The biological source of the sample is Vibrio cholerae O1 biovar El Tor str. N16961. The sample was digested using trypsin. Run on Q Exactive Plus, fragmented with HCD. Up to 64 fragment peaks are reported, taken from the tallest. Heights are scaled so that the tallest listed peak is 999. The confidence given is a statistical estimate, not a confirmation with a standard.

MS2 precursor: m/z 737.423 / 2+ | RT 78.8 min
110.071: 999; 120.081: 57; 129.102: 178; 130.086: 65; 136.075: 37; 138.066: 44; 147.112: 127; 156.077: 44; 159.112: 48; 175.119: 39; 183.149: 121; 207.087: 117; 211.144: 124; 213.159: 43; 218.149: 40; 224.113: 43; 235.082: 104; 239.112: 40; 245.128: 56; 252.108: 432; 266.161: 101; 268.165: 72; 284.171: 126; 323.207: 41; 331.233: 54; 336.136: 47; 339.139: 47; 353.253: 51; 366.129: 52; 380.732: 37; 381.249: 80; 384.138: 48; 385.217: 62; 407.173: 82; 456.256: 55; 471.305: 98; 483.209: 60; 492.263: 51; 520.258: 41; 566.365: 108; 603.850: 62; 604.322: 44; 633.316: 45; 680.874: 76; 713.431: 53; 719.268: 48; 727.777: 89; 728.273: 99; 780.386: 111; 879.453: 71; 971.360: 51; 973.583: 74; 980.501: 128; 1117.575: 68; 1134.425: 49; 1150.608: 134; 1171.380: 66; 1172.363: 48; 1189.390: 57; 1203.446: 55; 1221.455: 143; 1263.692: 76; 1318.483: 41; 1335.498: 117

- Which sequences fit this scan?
  IPLGLTVFSADNVK
Probability correct: 0.99

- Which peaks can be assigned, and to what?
  147.11 (y1) | 633.32 (y6) | 780.39 (y7) | 879.45 (y8) | 980.50 (y9) | 1150.61 (y11) | 1263.69 (y12) | 680.87 (y13^2+) | 211.14 (b2) | 381.25 (b4) | 129.10 (y1-18) | 130.09 (y1-17) | 183.15 (a2) | 353.25 (a4) | 268.17 (int(PLG)) | 120.08 (immonium F)